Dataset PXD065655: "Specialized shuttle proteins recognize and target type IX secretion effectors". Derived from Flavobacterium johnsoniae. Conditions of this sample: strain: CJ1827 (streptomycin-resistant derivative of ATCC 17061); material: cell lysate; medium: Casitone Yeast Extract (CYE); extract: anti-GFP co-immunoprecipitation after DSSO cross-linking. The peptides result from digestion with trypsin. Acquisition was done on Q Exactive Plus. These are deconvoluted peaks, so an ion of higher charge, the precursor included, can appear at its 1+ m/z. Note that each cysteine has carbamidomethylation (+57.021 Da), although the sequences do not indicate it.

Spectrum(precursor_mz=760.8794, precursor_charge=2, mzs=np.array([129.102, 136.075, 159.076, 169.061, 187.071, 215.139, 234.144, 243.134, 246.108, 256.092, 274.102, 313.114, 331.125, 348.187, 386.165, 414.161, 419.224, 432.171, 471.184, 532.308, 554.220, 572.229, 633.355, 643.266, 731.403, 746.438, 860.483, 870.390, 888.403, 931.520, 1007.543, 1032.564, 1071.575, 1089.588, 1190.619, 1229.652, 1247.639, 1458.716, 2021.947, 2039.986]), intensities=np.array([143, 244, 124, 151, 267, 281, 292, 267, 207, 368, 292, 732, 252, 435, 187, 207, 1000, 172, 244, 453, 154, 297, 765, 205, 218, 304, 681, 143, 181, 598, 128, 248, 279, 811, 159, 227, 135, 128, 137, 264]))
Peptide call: (+27.99)-SASGTGTANLTIANSK
ID confidence: likely, 80%
Lower-ranked matches: S(+27.99)ASGTGTANLTIANSK (long shot, 5%)
Too few site-determining ions to place the modification firmly.
Source protein: YceI-like domain-containing protein (SAMN05444388_101123, A0A1M5FVS6)
Location: 51-66
Neutral mass: 1519.744 Da
Fragment matches for the leading candidate:
- y4, 419.22
- y11, 1089.59
- y6, 633.36
- b4-H2O, 313.11
- y8, 860.48
- y9, 931.52
- y5, 532.31
- y3, 348.19
- b3-H2O, 256.09
- y7, 746.44
- b7-H2O, 572.23
- y2, 234.14
- b3, 274.10
- int(LT), 215.14
- y11-H2O, 1071.58
- b2, 187.07
- b4, 331.13
- y10, 1032.56
- b6-H2O, 471.18
- y13-H2O, 1229.65
- a3, 246.11
- b5-H2O, 414.16
- b8-H2O, 643.27
- b10, 888.40
- b5, 432.17
- b2-H2O, 169.06
- b10-H2O, 870.39
- y1-H2O, 129.10
- a2, 159.08